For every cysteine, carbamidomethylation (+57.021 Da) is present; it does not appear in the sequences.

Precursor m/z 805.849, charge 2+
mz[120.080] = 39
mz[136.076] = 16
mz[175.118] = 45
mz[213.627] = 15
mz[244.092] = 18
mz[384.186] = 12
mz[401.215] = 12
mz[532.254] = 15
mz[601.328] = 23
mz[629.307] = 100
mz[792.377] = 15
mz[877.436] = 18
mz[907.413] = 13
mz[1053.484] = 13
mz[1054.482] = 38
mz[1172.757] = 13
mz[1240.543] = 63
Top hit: NEQGEFNYPPMER - 99%
Elemental formula: C69H99N19O24S | Monoisotopic mass: 1609.6831 Da | Bond coverage: 6 of 12 | Precursor neutral mass: 1609.683 Da
Fragment annotation:
629.307	y5
175.118	y1
120.080	Imm-F
244.092	b2
136.076	Imm-Y
532.254	y4
792.377	y6
1053.484	y8

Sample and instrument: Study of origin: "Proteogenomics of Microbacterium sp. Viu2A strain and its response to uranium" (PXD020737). Organism(s): Microbacterium sp. Proteins separated briefly by SDS-PAGE, excised as polyacrylamide bands, trypsin-digested; peptides analysed by nanoLC-MS/MS on a Q Exactive HF with a 180-min gradient. Conditions of this sample: strain: Viu2A. Proteolytic enzyme: trypsin. The mass spectrometer was Q Exactive HF.